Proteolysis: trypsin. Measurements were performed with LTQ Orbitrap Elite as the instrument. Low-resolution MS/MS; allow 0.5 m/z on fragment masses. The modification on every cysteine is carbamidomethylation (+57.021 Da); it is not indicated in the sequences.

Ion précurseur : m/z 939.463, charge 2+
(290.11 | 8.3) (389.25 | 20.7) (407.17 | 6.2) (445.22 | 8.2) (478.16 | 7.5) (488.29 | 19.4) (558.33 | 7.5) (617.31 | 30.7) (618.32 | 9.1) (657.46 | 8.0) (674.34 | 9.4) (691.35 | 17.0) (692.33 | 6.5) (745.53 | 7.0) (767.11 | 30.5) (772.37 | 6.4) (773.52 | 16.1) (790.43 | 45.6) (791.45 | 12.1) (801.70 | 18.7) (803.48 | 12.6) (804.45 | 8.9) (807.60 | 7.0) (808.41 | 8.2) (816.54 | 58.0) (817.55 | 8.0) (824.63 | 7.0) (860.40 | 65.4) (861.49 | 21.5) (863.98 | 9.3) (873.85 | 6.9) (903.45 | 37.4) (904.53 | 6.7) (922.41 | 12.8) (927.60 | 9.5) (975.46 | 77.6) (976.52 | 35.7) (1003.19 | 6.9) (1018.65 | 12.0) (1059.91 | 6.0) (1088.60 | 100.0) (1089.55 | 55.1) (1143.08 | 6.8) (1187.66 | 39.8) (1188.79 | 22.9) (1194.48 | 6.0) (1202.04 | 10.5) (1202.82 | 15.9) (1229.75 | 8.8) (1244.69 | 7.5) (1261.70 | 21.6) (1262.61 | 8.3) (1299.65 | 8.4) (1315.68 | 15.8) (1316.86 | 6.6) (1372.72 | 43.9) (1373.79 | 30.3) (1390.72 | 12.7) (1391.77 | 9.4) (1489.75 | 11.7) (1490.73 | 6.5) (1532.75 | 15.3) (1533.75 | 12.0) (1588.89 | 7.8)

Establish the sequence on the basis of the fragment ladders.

In neutral form, the 2+ precursor at m/z 939.463 has a mass of 1876.911 Da.

The y series is read from the C-terminus and starts from water plus a proton (19.018):
y2 290.11: +271.09 = maybe D + R; order not shown
y3 389.25: +99.14 = V
y5 617.31: +228.06 = maybe D + L/I, or E + V, or M + P, or N + N; order not shown
y6 803.48: +186.17 = W
y7 860.40: +56.92 = G
y8 975.46: +115.06 = D
y9 1088.60: +113.14 = L/I
y10 1187.66: +99.06 = V
y11 1315.68: +128.02 = K/Q
y12 1372.72: +57.04 = G
y13 1532.75: +160.03 = C(+57.02)
From the end of the y ladder to the whole peptide (MH+): 345.17 = an unread stretch

Starting from a proton (1.007), the b series reads from the N-terminus:
b? 691.35: +690.34 = an unread stretch
b? 790.43: +99.08 = V
b? 903.45: +113.02 = L/I
b? 1018.65: +115.20 = D
b? 1261.70: +243.05 = maybe D + K/Q, or E + N, or G + W, or R + S; order not shown
b? 1390.72: +129.02 = E
b? 1489.75: +99.03 = V
b? 1588.89: +99.14 = V
Interval from the last b ion to the full peptide (MH+ less H2O): 271.02 = maybe D + R; order not shown

The steps fix [345.17 Da]CG(K/Q)VLDGWEVV[271.09 Da], where a mass stands for residues that they leave open. Leu and Ile weigh the same, so both are written L.

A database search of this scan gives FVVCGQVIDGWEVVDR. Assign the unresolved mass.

FVV accounts for the 345.17 gap (calc. 345.205).
DR accounts for the 271.09 gap (calc. 271.128).
Whole peptide: calculated 1876.914 Da, measured 1876.911.

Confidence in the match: 0.99
Peaks accounted for:
290.11 y(2)
389.25 y(3)
478.16 a(4)
488.29 y(4) or b(4)-H2O
617.31 y(5)
618.32 y(5) isotope
674.34 b(6)-NH3
691.35 b(6)
692.33 b(6) isotope
767.11 y(13)++
772.37 b(7)-H2O
773.52 b(7)-NH3
790.43 b(7)
791.45 b(7) isotope
803.48 y(6)
807.60 y(14)-H2O++
816.54 y(14)++
860.40 y(7)
861.49 y(7) isotope
903.45 b(8)
904.53 b(8) isotope
975.46 y(8)
976.52 y(8) isotope
1018.65 b(9)
1088.60 y(9)
1089.55 y(9) isotope
1187.66 y(10)
1188.79 y(10) isotope
1244.69 b(11)-NH3
1261.70 b(11)
1262.61 b(11) isotope
1315.68 y(11)
1316.86 y(11) isotope
1372.72 y(12)
1373.79 y(12) isotope
1390.72 b(12)
1391.77 b(12) isotope
1489.75 b(13)
1490.73 b(13) isotope
1532.75 y(13)
1533.75 y(13) isotope
1588.89 b(14)